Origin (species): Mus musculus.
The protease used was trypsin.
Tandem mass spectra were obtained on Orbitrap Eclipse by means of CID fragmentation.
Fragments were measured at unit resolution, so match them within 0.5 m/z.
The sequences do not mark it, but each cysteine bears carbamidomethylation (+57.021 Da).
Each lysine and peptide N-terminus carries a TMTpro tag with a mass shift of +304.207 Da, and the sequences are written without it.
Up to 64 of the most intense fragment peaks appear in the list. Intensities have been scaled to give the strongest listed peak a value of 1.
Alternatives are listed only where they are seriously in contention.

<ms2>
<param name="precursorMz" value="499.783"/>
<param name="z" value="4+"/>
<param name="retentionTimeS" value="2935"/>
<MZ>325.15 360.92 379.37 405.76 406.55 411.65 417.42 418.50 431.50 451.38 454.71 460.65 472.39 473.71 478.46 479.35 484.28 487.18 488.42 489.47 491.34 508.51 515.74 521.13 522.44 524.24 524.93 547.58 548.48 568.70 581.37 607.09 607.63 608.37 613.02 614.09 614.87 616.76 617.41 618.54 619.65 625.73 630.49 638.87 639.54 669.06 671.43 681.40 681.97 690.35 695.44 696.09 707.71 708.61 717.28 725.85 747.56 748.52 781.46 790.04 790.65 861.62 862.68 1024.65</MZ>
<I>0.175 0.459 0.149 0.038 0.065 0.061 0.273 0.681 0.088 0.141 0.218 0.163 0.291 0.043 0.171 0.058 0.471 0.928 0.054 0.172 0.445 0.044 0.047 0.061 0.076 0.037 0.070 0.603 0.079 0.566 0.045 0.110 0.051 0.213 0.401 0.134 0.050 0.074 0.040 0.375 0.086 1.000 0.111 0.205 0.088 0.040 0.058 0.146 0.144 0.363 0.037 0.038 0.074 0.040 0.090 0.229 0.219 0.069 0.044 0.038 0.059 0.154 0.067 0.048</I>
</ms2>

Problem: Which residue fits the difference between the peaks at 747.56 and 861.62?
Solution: Measured gap 114.06 versus residue mass 114.04: a match to asparagine (N).

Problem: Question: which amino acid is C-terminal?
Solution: R, that is, arginine.

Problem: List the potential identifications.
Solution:
- LEAENYHDIKR [99%]

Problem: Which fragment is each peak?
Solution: 607.63 (y2), 360.92 (y3++), 487.18 (y5++), 325.15 (y5+++), 568.70 (y6++), 379.37 (y6+++), 625.73 (y7++), 417.42 (y7+++), 690.35 (y8++), 460.65 (y8+++), 725.85 (y9++), 484.28 (y9+++), 790.04 (y10++), 547.58 (b2), 618.54 (b3), 747.56 (b4), 861.62 (b5), 431.50 (b5++), 1024.65 (b6), 581.37 (b7++), 638.87 (b8++), 695.44 (b9++), 608.37 (b10+++), 418.50 (b1 or y4++), 548.48 (b2 isotope), 619.65 (b3 isotope), 748.52 (b4 isotope), 862.68 (b5 isotope)

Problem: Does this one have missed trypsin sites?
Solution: n = 1; after K10.

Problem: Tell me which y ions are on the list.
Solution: y2, y3, y5, y6, y7, y8, y9 and y10.

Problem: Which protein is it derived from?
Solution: Spectrin beta chain, non-erythrocytic 1 (Sptbn1, Q62261), residues 488 to 498.

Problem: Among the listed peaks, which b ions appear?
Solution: b2, b3, b4, b5, b6, b7, b8, b9 and b10.